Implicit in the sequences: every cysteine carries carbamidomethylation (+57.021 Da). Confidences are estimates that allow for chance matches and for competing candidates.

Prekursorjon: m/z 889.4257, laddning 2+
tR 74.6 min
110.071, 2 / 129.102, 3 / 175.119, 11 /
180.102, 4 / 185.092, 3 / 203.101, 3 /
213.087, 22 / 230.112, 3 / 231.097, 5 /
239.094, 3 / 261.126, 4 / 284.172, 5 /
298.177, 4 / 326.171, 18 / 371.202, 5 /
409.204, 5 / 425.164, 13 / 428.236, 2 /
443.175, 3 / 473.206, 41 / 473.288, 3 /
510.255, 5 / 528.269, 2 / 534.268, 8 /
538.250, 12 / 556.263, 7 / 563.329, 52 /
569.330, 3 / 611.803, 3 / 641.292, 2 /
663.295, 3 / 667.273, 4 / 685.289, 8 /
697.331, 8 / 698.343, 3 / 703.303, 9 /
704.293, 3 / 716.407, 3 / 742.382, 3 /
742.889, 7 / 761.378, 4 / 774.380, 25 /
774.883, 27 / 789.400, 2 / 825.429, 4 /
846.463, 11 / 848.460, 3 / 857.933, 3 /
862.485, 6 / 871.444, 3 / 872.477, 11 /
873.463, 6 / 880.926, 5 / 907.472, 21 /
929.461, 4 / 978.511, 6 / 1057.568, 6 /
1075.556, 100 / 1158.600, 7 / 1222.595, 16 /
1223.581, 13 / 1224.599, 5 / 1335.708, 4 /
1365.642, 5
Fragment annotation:
* 284.172 = y(2) +HK
* 371.202 = y(3) +S
* 534.268 = y(4) +Y
* 697.331 = y(5) +Y
* 907.472 = y(7) +PI
* 978.511 = y(8) +A
* 1075.556 = y(9) +P
* 1222.595 = y(10) +M[Oxidation]
* 611.803 = y(10)²⁺
* 774.380 = y(13)²⁺ +PDL
* 231.097 = b(2) +ET
* 443.175 = b(4) +PD
* 556.263 = b(5) +L
* 703.303 = b(6) +M[Oxidation]
* 129.102 = y(1)-H2O
* 1158.600 = y(10)-CH4SO
* 742.382 = y(13)-CH4SO²⁺
* 213.087 = b(2)-H2O
* 425.164 = b(4)-H2O
* 538.250 = b(5)-H2O
* 685.289 = b(6)-H2O
* 203.101 = a(2)
* 528.269 = a(5)
* 880.926 = p-NH3²⁺
* 261.126 = internal-LM[Oxidation]
* 326.171 = internal-PDL
* 473.206 = internal-PDLM[Oxidation]
* 110.071 = H immonium
* 774.883 = y(13)²⁺ M+1
Sequence: ETPDLM[Oxidation]PAPIYYSHK (prob. 99%)
Mods: oxidation on M6 | Explained intensity: 65% | Cleavages seen: 10 of 14 | Measured neutral mass: 1776.837 Da

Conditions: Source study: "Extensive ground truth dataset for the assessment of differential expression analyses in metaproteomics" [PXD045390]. For digestion, trypsin was used. Data were collected with HCD fragmentation on Orbitrap Exploris 480.